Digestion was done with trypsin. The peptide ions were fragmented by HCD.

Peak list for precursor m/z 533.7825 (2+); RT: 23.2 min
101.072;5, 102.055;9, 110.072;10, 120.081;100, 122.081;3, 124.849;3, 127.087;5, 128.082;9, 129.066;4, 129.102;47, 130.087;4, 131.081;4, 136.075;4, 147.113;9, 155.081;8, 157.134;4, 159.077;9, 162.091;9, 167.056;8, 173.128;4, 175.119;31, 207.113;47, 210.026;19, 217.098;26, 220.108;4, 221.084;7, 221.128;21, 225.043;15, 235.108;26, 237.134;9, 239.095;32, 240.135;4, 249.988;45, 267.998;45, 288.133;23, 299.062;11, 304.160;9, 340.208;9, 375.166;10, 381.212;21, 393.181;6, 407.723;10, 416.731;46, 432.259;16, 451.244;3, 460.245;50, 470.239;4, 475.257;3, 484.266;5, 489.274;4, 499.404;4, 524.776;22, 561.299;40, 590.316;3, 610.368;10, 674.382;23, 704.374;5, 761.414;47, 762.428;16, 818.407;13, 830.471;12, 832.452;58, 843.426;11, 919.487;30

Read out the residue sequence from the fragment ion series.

Since the precursor at m/z 533.7825 has charge 2+, its neutral mass is 1065.550 Da.

y-ion ladder, read starting at the C-terminus, from H2O plus a proton (19.018):
y1 175.119: +156.101 = R
y2 304.160: +129.041 = E
y3 432.259: +128.099 = K
y4 561.299: +129.040 = E
y5 674.382: +113.083 = L/I
y6 761.414: +87.032 = S
y7 832.452: +71.038 = A
y8 919.487: +87.035 = S
Taking the last y ion from MH+ leaves 147.07 = F

With a proton (1.007) as the starting point, the b ladder from the N-terminus reads:
b2 235.108: +234.101 = possibly A + Y, or F + S, or H + P (order not shown)
b4 393.181: +158.073 = possibly A + S, or G + T (order not shown)

FSASIEKER, calculated mass 1065.545 Da, is the peptide that was matched. Caveat: nothing in these steps tells L from I.

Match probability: 99%
Annotated peaks:
- imm. F, 120.081
- y7+, 832.452
- y8++, 460.245
- y6+, 761.414
- a2+, 207.113
- y7++, 416.731
- y4+, 561.299
- y1+, 175.119
- y8+, 919.487
- b2+, 235.108
- b2-H2O+, 217.098
- y5+, 674.382
- b3-H2O+, 288.133
- precursor-H2O++, 524.776
- y6++, 381.212
- y3+, 432.259
- y7-H2O++, 407.723
- b4-H2O+, 375.166
- y2+, 304.160
- SA internal, 159.077
- imm. E, 102.055
- b4+, 393.181
- SA-CO internal, 131.081
- y8-H2O++, 451.244